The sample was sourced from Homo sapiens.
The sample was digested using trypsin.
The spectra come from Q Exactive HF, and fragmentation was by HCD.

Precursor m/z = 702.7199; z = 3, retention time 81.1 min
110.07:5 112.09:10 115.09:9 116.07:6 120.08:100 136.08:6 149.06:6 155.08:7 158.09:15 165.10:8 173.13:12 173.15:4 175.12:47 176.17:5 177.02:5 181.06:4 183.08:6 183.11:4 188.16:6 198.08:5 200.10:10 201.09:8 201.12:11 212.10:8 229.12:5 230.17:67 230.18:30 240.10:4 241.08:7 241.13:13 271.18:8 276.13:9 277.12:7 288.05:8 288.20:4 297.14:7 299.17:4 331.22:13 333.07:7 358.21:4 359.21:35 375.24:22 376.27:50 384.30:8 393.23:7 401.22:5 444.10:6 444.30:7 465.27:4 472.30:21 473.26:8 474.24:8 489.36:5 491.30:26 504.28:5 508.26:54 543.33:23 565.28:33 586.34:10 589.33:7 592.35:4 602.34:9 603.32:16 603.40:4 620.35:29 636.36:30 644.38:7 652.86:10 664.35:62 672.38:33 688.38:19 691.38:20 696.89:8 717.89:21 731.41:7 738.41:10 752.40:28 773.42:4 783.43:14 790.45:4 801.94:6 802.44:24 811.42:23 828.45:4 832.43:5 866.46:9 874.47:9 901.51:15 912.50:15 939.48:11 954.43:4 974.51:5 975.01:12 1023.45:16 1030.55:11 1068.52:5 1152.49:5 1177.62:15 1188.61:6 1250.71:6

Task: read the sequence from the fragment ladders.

Precursor m/z 702.7199 at 3+ works out to 2105.138 Da neutral mass.

y ladder from the C-terminus, baseline water + proton = 19.018:
y1 175.12: +156.10 = R
y2 288.20: +113.08 = L/I
y3 375.24: +87.04 = S
y4 504.28: +129.04 = E
y6 731.41: +227.13 = a gap, perhaps A + R, or L/I + N, or Q + V
y7 802.44: +71.03 = A
y8 901.51: +99.07 = V
y9 1030.55: +129.04 = E
y10 1177.62: +147.07 = F
Gap from the last y ion to MH+: 928.53 = residues not identified by this step

b ladder, starting at 1.007 for a proton, read from the N-terminus:
b1 359.21: +358.20 = E with the terminal +229.16
b2 472.30: +113.09 = L/I
b3 543.33: +71.03 = A
b4 672.38: +129.05 = E
b5 773.42: +101.04 = T

b 773.42 plus y 1177.62 differs from the neutral mass plus two protons by 156.11 = R

Putting the steps together: [TMT6plex]-ELAETRFEVA(227.13 Da)ESLR. This is not a full sequence. Mass does not tell L from I, so L stands for either.

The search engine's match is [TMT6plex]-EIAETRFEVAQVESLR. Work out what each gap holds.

227.13 Da is QV, whose residues add up to 227.127.
Peptide mass: 2105.132 Da (calculated).

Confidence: 99%
Ion assignments: immonium F = 120.08, whole tag = 230.17, y1 = 175.12, b1 = 359.21, b4 = 672.38, b11(2+) = 752.40, y7 = 802.44, b3 = 543.33, y3 = 375.24, b2 = 472.30, y12(2+) = 717.89, b10(2+) = 688.38, b8(2+) = 603.32, y10 = 1177.62, y1-NH3 = 158.09, y8 = 901.51, b6-NH3 = 912.50, a1 = 331.22, internal SL-CO = 173.13, y9 = 1030.55, internal SL = 201.12, immonium R-NH3 = 112.09, b9(2+) = 652.86, internal AQ = 200.10, b13(2+) = 866.46, y15(2+) = 874.47, y2-NH3 = 271.18, internal AE = 201.09, y6 = 731.41, a2 = 444.30, a4 = 644.38, internal FE = 277.12, b12(2+) = 801.94, internal AE-H2O = 183.08, b8-NH3 = 1188.61, y4 = 504.28, internal EV = 229.12, b5 = 773.42, internal SL-H2O = 183.11, b6(2+) = 465.27, y3-NH3 = 358.21, internal VAQ = 299.17, y2 = 288.20